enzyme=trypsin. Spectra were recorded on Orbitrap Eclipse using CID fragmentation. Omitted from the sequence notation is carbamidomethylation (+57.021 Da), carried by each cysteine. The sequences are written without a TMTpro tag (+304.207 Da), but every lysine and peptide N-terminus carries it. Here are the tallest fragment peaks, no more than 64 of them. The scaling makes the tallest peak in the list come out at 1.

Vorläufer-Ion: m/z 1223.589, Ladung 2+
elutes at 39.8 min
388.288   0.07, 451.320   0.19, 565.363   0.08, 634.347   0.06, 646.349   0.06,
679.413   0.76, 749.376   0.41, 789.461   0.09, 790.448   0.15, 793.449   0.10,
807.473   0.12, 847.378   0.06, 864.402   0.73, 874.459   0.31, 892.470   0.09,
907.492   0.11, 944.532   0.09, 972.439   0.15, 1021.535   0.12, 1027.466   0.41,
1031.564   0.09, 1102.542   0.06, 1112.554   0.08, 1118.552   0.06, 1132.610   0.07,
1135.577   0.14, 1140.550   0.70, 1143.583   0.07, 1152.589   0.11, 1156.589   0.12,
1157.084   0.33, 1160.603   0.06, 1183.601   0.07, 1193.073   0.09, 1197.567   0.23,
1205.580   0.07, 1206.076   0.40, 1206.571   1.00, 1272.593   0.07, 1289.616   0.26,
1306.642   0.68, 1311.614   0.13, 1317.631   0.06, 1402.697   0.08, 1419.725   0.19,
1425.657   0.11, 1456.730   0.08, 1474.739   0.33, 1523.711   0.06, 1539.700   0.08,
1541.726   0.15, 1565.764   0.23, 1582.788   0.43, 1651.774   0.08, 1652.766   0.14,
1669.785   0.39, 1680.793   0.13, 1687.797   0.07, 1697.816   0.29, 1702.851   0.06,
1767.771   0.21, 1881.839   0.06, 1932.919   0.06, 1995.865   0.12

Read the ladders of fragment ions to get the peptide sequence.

From precursor m/z 1223.589 and charge 2+, the neutral mass comes to 2445.163 Da.

Here is the y series, read from the C-terminus and starting from water plus a proton (19.018):
y1 451.320: +432.302 = K(+304.21)
y2 565.363: +114.043 = N
y4 793.449: +228.086 = a gap (could be M + P, or N + N, in either order)
y5 907.492: +114.043 = N
y6 1021.535: +114.043 = N
y7 1135.577: +114.042 = N
y9 1306.642: +171.065 = a gap (could be G + N, in either order)
y10 1419.725: +113.083 = L/I
y11 1582.788: +163.063 = Y
y12 1697.816: +115.028 = D
Final y -> MH+: 748.35 = residues not identified by this step

b-ion series, N-terminus onward, starting at 1.007 (a proton):
b(n) 634.347: +633.340 = residues not identified by this step
b(n) 749.376: +115.029 = D
b(n) 864.402: +115.026 = D
b(n) 1027.466: +163.064 = Y
b(n) 1140.550: +113.084 = L/I
b(n) 1197.567: +57.017 = G
b(n) 1311.614: +114.047 = N
b(n) 1425.657: +114.043 = N
b(n) 1539.700: +114.043 = N
b(n) 1767.771: +228.071 = maybe N + N
b(n) 1995.865: +228.094 = a gap (could be D + L/I, or E + V, or M + P, or N + N, in either order)
Between the last b ion and the whole peptide (MH+ - H2O): 432.30 = K(+304.21)

The complement of y 793.449 lies 114.04 from b 1767.771: N
The complement of y 565.363 lies 114.04 from b 1767.771: N

Together the steps give <633.340>DDYLGNNNNNNNK, with each open stretch written as its mass. Read L as L or I.

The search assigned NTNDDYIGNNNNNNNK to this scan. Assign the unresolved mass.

633.340 Da is [TMTpro]-NTN, whose residues add up to 633.341.
The peptide's calculated mass is 2445.177 Da.

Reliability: high, 99%
Identified fragments:
ion	m/z
y1	451.32
y2	565.36
y4	793.45
y5	907.49
y6	1021.54
y7	1135.58
y9	1306.64
y10	1419.73
y11	1582.79
y12	1697.82
b3	634.35
b4	749.38
b5	864.40
b6	1027.47
b7	1140.55
b8	1197.57
b9	1311.61
b10	1425.66
b11	1539.70
b13	1767.77
b14	1881.84
b15	1995.87
y7-NH3	1118.55
y9-NH3	1289.62
y10-NH3	1402.70
y11-NH3	1565.76
y12-NH3	1680.79
b5-NH3	847.38
a7	1112.55